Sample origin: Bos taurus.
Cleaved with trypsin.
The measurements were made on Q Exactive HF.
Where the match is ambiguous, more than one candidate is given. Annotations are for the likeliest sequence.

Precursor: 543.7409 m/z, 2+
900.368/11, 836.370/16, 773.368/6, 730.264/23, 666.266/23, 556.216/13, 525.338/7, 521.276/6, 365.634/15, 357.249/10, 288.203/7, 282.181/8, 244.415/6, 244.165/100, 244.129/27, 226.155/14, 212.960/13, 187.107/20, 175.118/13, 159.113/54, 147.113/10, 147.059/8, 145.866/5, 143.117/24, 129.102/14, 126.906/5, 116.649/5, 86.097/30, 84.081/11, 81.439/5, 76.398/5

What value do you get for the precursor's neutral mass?
1085.467 Da, calculated as (m/z − 1.00728) × 2.

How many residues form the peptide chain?
Residue count: 9.

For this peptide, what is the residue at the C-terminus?
The residue is arginine (R).

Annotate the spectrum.
a2 at 159.113, imm(L/I) at 86.097, b3 at 244.129, y5 at 730.264, y5-CH4SO at 666.266, b2 at 187.107, y7-CH4SO at 836.370, y5++ at 365.634, y1 at 175.118, y4 at 556.216, y7 at 900.368

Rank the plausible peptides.
SVGIC(pam)SM(ox)M(ox)R
Estimated confidence: 99%
Not ruled out: none close

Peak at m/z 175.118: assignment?
The ion observed at m/z 175.118 is y1. It represents the last residue (R), charge 1+.